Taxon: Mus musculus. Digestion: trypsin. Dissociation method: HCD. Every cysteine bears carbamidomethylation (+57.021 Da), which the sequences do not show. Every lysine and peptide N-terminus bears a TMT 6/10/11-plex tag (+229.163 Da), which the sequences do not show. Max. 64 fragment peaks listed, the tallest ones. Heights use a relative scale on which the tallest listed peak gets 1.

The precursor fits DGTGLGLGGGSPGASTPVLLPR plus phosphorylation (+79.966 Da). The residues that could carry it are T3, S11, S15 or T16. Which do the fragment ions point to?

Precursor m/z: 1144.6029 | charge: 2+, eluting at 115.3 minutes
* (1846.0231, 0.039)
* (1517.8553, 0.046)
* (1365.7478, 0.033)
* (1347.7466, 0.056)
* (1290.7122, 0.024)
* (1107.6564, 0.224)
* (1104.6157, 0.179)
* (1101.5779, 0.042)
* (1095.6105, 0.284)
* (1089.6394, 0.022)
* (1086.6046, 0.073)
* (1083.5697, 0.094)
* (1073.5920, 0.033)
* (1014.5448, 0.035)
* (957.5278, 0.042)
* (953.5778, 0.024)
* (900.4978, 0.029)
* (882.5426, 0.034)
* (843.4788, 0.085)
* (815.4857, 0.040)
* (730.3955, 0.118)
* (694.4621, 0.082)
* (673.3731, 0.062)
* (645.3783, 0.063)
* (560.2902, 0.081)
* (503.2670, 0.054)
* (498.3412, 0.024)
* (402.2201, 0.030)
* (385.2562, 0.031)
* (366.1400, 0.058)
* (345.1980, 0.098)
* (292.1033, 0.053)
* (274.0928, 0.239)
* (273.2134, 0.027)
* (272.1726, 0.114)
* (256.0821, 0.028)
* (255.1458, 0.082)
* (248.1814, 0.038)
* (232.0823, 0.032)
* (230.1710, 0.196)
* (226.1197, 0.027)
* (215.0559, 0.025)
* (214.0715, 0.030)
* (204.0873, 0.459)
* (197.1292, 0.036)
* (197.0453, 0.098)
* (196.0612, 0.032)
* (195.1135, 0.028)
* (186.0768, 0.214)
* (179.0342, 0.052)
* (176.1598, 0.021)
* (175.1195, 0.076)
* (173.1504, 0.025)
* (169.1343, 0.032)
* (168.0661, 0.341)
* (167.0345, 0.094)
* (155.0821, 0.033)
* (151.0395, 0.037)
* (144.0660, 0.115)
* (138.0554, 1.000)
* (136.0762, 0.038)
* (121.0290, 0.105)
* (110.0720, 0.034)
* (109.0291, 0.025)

The modification is located at S11, i.e. DGTGLGLGGGS[Phospho]PGASTPVLLPR. Placement on S11 fits y8 at 882.5426, y9 at 953.5778 and y11 at 1107.6564; placement on S15 does not. The site that agrees with y8 at 882.5426, y9 at 953.5778 and y11 at 1107.6564 is S11 and not T16. b4 at 560.2902, b6 at 730.3955 and b7 at 843.4788: consistent with S11, not with T3.

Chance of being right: 99%
Assigned peaks: {"y1": 175.1195, "y2": 272.1726, "y3": 385.2562, "y4": 498.3412, "y6": 694.4621, "y8": 882.5426, "y9": 953.5778, "y11": 1107.6564, "b1": 345.1980, "b2": 402.2201, "b3": 503.2670, "b4": 560.2902, "b5": 673.3731, "b6": 730.3955, "b7": 843.4788, "b8": 900.4978, "b9": 957.5278, "b10": 1014.5448, "y2-NH3": 255.1458, "y11-H2O": 1089.6394, "y14-H3PO4": 1290.7122, "y15-H3PO4": 1347.7466, "y17-H3PO4": 1517.8553, "y21-H3PO4": 1846.0231, "b11-H3PO4": 1083.5697, "a5": 645.3783, "a7": 815.4857, "precursor-H3PO4(2+)": 1095.6105, "internal-PGA": 226.1197, "whole tag": 230.1710}